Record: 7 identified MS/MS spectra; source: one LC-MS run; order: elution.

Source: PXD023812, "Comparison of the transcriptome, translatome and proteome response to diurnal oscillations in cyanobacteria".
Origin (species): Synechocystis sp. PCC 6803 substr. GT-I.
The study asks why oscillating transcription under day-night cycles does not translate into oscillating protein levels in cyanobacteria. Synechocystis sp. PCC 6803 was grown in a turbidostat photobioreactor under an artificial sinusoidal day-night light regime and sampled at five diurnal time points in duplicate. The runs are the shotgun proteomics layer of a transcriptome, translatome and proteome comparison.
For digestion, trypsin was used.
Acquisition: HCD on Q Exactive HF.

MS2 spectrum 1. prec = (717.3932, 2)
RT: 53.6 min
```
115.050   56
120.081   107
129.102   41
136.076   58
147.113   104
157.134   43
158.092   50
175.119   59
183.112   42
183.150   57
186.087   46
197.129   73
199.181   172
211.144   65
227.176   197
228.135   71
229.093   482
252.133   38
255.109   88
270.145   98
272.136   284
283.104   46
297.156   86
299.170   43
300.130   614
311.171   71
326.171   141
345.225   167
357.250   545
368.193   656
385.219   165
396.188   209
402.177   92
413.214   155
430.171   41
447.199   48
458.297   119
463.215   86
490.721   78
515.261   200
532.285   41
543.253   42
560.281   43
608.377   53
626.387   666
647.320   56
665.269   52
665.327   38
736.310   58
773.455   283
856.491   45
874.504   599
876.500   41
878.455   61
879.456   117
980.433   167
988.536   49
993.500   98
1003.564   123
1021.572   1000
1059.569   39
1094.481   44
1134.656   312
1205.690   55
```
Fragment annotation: y1 +K at 147.11; y3 +PI at 357.25; y4 +T at 458.30; y6 +PA at 626.39; y7 +F at 773.46; y8 +T at 874.50; y9 +F at 1021.57; y10 +L at 1134.66; y11 +A at 1205.69; b2 +GG at 115.05; b3 +N at 229.09; b4 +A at 300.13; b5 +L at 413.21; b6 +F at 560.28; y1-H2O at 129.10; y6-H2O at 608.38; y8-H2O at 856.49; y9-H2O at 1003.56; b4-NH3 at 283.10; b5-NH3 at 396.19; b6-NH3 at 543.25; a4 at 272.14; a5 at 385.22; a6 at 532.29; int(NA-CO) at 158.09; int(PI-CO) at 183.15; int(NA) at 186.09; int(PI) at 211.14; int(PAT-H2O) at 252.13; int(PAT) at 270.15; int(NAL) at 299.17; imm F at 120.08
First choice: GGNALFTFPATPIK
Estimated confidence: 0.99

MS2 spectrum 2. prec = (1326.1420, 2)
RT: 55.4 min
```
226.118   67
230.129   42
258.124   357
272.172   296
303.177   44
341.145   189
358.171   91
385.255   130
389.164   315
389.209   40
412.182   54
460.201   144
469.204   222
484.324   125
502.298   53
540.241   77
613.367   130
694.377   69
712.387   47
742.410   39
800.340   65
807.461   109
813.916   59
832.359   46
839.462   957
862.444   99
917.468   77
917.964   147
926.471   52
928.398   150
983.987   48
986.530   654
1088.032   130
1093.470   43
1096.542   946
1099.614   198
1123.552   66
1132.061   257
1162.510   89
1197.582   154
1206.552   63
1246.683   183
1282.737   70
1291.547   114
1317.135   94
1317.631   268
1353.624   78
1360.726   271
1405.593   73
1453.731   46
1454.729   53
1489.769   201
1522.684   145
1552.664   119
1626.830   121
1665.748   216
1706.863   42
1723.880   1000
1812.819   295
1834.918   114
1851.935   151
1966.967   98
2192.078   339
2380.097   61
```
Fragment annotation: y2 +PR at 272.17; y3 +L at 385.26; y4 +V at 484.32; y5 +E at 613.37; y6 +E at 742.41; y7 +P at 839.46; y8 +F at 986.53; y9 +I at 1099.61; y10 +F at 1246.68; y11 +N at 1360.73; y12 +E at 1489.77; y13 +H at 1626.83; y13++ at 813.92; y14 +P at 1723.88; y14++ at 862.44; y15 +Q at 1851.94; y15++ at 926.47; y16 +D at 1966.97; y16++ at 983.99; y18 +PQ at 2192.08; y18++ at 1096.54; y19++ +A at 1132.06; y20++ +M at 1197.58; b2 +AW at 258.12; b3 +M at 389.16; b4 +A at 460.20; b7 +PQD at 800.34; b8 +Q at 928.40; b10 +PH at 1162.51; b11 +E at 1291.55; b12 +N at 1405.59; b13 +F at 1552.66; b14 +I at 1665.75; b15 +F at 1812.82; b20 at 2380.10; y14-NH3 at 1706.86; y15-NH3 at 1834.92; y15-H2O++ at 917.47; y15-NH3++ at 917.96; y18-NH3++ at 1088.03; y19-NH3++ at 1123.55; a2 at 230.13; prec-H2O++ at 1317.14; prec-NH3++ at 1317.63; int(PQ) at 226.12; int(PQD) at 341.15; int(APQD) at 412.18; int(PQDQ) at 469.20
First choice: AWMAPQDQPHENFIFPEEVLPR
Estimated confidence: 0.99

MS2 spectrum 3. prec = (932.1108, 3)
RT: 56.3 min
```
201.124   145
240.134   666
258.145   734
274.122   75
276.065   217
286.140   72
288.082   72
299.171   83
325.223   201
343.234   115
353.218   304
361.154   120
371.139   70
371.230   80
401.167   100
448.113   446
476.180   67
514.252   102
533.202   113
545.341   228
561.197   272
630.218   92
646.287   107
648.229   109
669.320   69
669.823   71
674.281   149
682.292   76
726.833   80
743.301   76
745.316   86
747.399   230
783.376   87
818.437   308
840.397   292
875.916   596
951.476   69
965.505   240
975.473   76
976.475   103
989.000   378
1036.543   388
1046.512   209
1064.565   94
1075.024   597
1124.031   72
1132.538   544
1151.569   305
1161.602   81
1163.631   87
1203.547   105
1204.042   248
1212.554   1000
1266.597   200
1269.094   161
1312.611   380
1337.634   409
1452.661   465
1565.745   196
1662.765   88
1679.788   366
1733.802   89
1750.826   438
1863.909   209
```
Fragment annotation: y4 at 545.34; y6 +SD at 747.40; y7 +A at 818.44; y8 +F at 965.51; y9 +A at 1036.54; y10 +D at 1151.57; y11 +D at 1266.60; y12 +A at 1337.63; y12++ at 669.32; y13 +D at 1452.66; y13++ at 726.83; y14 +L at 1565.75; y14++ at 783.38; y15 +N at 1679.79; y15++ at 840.40; y16 +A at 1750.83; y16++ at 875.92; y17 +L at 1863.91; y18++ +I at 989.00; y19++ +D at 1046.51; y20++ +G at 1075.02; y21++ +D at 1132.54; y22++ +C[Carbamidomethyl] at 1212.55; y23++ +I at 1269.09; y24++ +S at 1312.61; b3 +AVS at 258.15; b4 +I at 371.23; b6 +C[Carbamidomethyl]D at 646.29; b23++ at 1203.55; y15-NH3 at 1662.77; y16-NH3 at 1733.80; y21-NH3++ at 1124.03; y22-NH3++ at 1204.04; b3-H2O at 240.13; b4-H2O at 353.22; a4 at 343.23; int(SI) at 201.12; int(IC[Carbamidomethyl]) at 274.12; int(C[Carbamidomethyl]D) at 276.07; int(GDI) at 286.14; int(DGD) at 288.08; int(LAN) at 299.17; int(SIC[Carbamidomethyl]) at 361.15; int(DGDI) at 401.17; int(C[Carbamidomethyl]DGD) at 448.11; int(SIC[Carbamidomethyl]D) at 476.18; y12++ M+1 at 669.82
First choice: AVSIC[Carbamidomethyl]DGDILANLDADDAFASDRLEK
Estimated confidence: 0.99

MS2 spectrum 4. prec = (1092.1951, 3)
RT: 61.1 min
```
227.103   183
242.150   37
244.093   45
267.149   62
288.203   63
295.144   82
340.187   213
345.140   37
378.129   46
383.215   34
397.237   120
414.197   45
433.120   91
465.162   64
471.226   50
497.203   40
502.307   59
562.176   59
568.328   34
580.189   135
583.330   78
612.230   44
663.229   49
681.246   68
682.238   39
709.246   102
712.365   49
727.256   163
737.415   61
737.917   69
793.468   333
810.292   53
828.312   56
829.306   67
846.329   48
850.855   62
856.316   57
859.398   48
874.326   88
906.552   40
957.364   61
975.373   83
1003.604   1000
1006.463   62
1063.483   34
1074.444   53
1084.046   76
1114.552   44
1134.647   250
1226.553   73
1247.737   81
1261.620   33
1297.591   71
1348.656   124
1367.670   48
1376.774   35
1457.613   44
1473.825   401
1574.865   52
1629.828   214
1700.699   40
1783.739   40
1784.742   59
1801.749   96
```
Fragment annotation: y3 +AHR at 383.22; y5 +SL at 583.33; y7 +PI at 793.47; y7++ at 397.24; y8 +L at 906.55; y9 +P at 1003.60; y9++ at 502.31; y10 +M at 1134.65; y11 +L at 1247.74; y12 +E at 1376.77; y13 +P at 1473.83; y13++ at 737.42; y14 +T at 1574.87; b3 +IGA at 242.15; b5 +GD at 414.20; b8 +QGL at 712.37; b9 +M[Oxidation] at 859.40; b10 +F at 1006.46; b11 +G at 1063.48; b12 +Y at 1226.55; b13 +A at 1297.59; b14 +C[Carbamidomethyl] at 1457.61; b16 +NE at 1700.70; b17 +T at 1801.75; b17-H2O at 1783.74; b17-NH3 at 1784.74; int(PE) at 227.10; int(DQ) at 244.09; int(PEL) at 340.19; int(NET) at 345.14; int(PELM) at 471.23; y13++ M+1 at 737.92
First choice: IGAGDQGLM[Oxidation]FGYAC[Carbamidomethyl]NETPELMPLPISLAHR
Estimated confidence: 0.99

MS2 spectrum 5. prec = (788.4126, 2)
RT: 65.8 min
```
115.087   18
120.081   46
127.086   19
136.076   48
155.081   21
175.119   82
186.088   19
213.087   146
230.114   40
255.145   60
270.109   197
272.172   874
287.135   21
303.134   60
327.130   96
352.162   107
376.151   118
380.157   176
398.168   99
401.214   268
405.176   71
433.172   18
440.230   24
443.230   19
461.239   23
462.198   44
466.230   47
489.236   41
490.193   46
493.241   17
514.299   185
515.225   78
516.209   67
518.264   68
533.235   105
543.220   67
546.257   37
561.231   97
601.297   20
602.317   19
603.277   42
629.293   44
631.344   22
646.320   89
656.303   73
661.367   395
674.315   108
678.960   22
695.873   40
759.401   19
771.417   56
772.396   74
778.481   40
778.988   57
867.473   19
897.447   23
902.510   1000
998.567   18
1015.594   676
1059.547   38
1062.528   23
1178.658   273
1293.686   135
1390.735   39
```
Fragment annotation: y1 +R at 175.12; y2 +P at 272.17; y3 +E at 401.21; y4 +L at 514.30; y5 +F at 661.37; y7 +LQ at 902.51; y8 +L at 1015.59; y9 +Y at 1178.66; y10 +D at 1293.69; y11 +P at 1390.74; y11++ at 695.87; b3 +AGG at 186.09; b5 +PD at 398.17; b6 +Y at 561.23; b7 +L at 674.32; b10 +LQF at 1062.53; y2-NH3 at 255.15; y6-H2O at 771.42; y6-NH3 at 772.40; y8-NH3 at 998.57; b5-H2O at 380.16; b6-H2O at 543.22; b7-H2O at 656.30; b9-H2O at 897.45; a6 at 533.24; a7 at 646.32; int(GP-CO) at 127.09; int(GP) at 155.08; int(PD) at 213.09; int(GPD) at 270.11; int(GGPD) at 327.13; int(PDY) at 376.15; int(GPDY) at 433.17; int(PDYL) at 489.24; int(QFLE) at 518.26; int(PDYLL) at 602.32; imm F at 120.08; imm Y at 136.08
First choice: AGGPDYLLQFLEPR
Estimated confidence: 0.99

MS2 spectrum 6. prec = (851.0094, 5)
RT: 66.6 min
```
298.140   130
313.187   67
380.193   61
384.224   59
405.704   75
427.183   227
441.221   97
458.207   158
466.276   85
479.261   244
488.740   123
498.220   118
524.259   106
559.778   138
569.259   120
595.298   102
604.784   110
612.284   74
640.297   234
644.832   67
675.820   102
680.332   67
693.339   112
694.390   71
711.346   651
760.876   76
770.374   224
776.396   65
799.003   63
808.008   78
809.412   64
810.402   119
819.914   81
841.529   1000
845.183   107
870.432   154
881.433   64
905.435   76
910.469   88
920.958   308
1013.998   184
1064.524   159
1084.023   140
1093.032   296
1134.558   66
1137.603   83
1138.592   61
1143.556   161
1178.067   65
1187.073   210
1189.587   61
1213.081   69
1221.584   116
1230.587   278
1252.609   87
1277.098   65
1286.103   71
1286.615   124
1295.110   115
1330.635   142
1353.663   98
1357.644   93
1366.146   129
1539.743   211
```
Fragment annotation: y3 +RYK at 466.28; y5 +LD at 694.39; y6 +D at 809.41; y7 +T at 910.47; y9 +NL at 1137.60; y10 +D at 1252.61; y11 +T at 1353.66; y12 +W at 1539.74; y12++ at 770.37; y13++ +V at 819.91; y14++ +T at 870.43; y15++ +T at 920.96; y16++ +W at 1014.00; y17++ +T at 1064.52; y18++ +G at 1093.03; y19++ +T at 1143.56; y20++ +S at 1187.07; y21++ +S at 1230.59; y22++ +E at 1295.11; y23++ +A at 1330.64; y24++ +A at 1366.15; b4 at 458.21; b6 +PG at 612.28; b7 +V at 711.35; y18-H2O++ at 1084.02; y19-H2O++ at 1134.56; y20-H2O++ at 1178.07; y21-H2O++ at 1221.58; y22-H2O++ at 1286.10; y24-NH3++ at 1357.64; b7-H2O at 693.34; int(PAE) at 298.14; int(AAAV) at 313.19; int(PQPG) at 380.19; int(PAEE) at 427.18; int(PQPGV) at 479.26; int(PAEEA) at 498.22; int(PAEEAA) at 569.26; y22-H2O++ M+1 at 1286.62
First choice: MTPQPGVPAEEAAAAVAAESSTGTWTTVWTDNLTDLDRYK
Estimated confidence: 0.99

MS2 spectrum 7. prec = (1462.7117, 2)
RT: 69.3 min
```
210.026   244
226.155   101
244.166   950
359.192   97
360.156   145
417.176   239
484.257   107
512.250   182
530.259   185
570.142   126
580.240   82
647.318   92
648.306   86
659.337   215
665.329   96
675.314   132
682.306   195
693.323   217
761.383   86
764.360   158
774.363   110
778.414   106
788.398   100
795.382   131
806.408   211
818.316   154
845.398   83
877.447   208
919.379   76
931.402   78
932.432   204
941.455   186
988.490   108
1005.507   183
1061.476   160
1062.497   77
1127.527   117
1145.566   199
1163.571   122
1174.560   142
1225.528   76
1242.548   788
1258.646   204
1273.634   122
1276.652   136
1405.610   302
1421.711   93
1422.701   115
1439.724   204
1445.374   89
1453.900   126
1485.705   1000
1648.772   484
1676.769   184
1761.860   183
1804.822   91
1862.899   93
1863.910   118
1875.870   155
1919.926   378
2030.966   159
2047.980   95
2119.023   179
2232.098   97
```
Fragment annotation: y2 +PK at 244.17; y3 +D at 359.19; y6 +SNV at 659.34; y7 +D at 774.36; y8 +A at 845.40; y9 +S at 932.43; y10 +E at 1061.48; y11 +I at 1174.56; y12 +V at 1273.63; y14 +PD at 1485.71; y15 +Y at 1648.77; y16 +L at 1761.86; y17 +T at 1862.90; y18 +G at 1919.93; y19 +Q at 2047.98; y20 +A at 2119.02; y21 +L at 2232.10; b5 at 530.26; b6 +Y at 693.32; b7 +L at 806.41; b8 +A at 877.45; b9 +Q at 1005.51; b11 +GT at 1163.57; b12 +L at 1276.65; b13 +Y at 1439.72; y2-H2O at 226.16; y19-NH3 at 2030.97; b5-H2O at 512.25; b6-H2O at 675.31; b7-H2O at 788.40; b11-H2O at 1145.57; b12-H2O at 1258.65; b13-H2O at 1421.71; b13-NH3 at 1422.70; a6 at 665.33; a7 at 778.41; int(PFD) at 360.16; int(GPFD) at 417.18; y17 M+1 at 1863.91
First choice: LGPFDYLAQGTLYPDVIESADSNVDPK
Estimated confidence: 0.99